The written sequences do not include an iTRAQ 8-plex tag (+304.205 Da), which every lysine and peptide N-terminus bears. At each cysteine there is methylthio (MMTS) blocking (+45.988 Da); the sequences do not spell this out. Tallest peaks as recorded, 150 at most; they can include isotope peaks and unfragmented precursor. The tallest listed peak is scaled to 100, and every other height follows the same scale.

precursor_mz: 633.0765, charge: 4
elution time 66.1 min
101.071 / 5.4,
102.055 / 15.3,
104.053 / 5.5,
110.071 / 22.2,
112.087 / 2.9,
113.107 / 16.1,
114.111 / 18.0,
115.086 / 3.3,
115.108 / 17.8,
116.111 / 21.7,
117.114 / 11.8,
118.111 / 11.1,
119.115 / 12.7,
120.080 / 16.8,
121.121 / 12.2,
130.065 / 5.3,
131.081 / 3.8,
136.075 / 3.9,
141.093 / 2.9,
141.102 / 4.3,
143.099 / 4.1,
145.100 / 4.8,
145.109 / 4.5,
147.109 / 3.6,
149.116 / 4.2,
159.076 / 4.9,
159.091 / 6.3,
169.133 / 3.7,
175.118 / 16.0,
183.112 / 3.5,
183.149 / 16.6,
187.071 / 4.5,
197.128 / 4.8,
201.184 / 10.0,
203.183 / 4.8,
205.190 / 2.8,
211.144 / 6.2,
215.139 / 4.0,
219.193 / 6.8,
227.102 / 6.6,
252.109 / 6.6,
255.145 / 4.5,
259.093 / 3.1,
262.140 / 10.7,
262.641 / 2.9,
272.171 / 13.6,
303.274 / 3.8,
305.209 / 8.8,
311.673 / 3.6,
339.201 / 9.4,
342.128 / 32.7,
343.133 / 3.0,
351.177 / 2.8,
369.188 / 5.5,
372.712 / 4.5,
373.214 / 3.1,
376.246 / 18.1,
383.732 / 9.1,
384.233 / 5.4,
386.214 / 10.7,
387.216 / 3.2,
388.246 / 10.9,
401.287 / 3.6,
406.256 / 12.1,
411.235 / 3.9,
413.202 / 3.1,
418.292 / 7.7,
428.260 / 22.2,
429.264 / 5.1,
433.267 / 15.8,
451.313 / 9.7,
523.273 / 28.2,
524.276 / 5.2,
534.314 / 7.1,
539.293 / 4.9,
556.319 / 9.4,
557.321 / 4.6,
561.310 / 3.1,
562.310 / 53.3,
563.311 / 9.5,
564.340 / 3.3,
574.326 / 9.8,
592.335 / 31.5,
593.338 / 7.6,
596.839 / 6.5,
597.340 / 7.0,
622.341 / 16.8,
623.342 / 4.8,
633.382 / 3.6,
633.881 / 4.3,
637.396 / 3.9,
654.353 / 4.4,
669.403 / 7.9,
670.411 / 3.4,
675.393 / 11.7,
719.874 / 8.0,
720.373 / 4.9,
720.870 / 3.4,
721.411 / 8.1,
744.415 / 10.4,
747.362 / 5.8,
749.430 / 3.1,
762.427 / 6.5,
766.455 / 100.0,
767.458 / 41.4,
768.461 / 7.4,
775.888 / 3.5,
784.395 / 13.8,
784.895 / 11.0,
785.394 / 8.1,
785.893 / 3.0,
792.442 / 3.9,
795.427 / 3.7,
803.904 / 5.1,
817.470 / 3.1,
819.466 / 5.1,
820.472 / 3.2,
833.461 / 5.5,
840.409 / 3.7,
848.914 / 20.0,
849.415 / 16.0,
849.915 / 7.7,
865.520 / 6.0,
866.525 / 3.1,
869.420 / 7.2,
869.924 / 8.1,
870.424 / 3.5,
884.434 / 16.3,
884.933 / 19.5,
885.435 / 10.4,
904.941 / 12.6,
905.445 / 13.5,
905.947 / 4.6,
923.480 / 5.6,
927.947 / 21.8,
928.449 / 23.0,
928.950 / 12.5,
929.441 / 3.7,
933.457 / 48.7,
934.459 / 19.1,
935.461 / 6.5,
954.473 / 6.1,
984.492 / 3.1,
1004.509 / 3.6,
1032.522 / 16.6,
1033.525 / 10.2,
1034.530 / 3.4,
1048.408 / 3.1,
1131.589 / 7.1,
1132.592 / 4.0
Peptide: AGELSAEEMDRLMAVVHNPR - almost certain, 99%
Formula: C99[13C]7H177N32[15N]O34S2 | Error: -0.5 ppm | Bonds covered: 19 of 19 | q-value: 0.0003
Fragment annotation:
102.055 immonium E
104.053 immonium M
110.071 immonium H
112.087 immonium R-NH3
113.107 tag reporter
114.111 tag reporter
115.108 tag reporter
116.111 tag reporter
117.114 tag reporter
118.111 tag reporter
119.115 tag reporter
121.121 tag reporter
131.081 internal SA-CO
159.076 internal SA
175.118 y1
187.071 internal GE
252.109 internal HN
255.145 y2-NH3
259.093 internal EE
262.140 y4^2
262.641 y4^2 13C
272.171 y2
311.673 y5^2
351.177 internal VHN
369.188 y3-NH3
376.246 b1
386.214 y3
387.216 y3 13C
433.267 b2
523.273 y4
524.276 y4 13C
534.314 a3
562.310 b3
563.311 b3 13C
596.839 y10^2
597.340 y10^2 13C
622.341 y5
623.342 y5 13C
654.353 y11^2
675.393 b4
719.874 y12^2
720.373 y12^2 13C
720.870 y12^2 13C2
721.411 y6
744.415 b5-H2O
747.362 b11^2
762.427 b5
775.888 y13-NH3^2
784.395 y13^2
784.895 y13^2 13C
785.394 y13^2 13C2
785.893 y13^2 13C3
792.442 y7
803.904 b12^2
833.461 b6
840.409 y14-NH3^2
848.914 y14^2
849.415 y14^2 13C
849.915 y14^2 13C2
869.420 b13^2
869.924 b13^2 13C
870.424 b13^2 13C2
884.434 y15^2
884.933 y15^2 13C
885.435 y15^2 13C2
904.941 b14^2
905.445 b14^2 13C
905.947 b14^2 13C2
923.480 y8
927.947 y16^2
928.449 y16^2 13C
928.950 y16^2 13C2
954.473 b15^2
984.492 y17^2
Looks chimeric with: TWPEDVVPLQPVGR, charge 3, m/z 633.02; its peaks: y4 428.260, y5 556.319, b2 592.335, y6 669.403, y7 766.455, y8 865.520, b5 933.457, b6 1032.522, b7 1131.589

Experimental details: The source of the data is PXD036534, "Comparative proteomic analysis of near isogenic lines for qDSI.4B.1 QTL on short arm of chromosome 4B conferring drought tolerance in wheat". The sample is from Triticum aestivum. Sample details: strain: near-isogenic line pair qDSI.4B.1-8; material: flag leaf; time: 7 days after anthesis; fraction: 8. The proteins had been digested by trypsin. The peptides were measured on Q Exactive HF.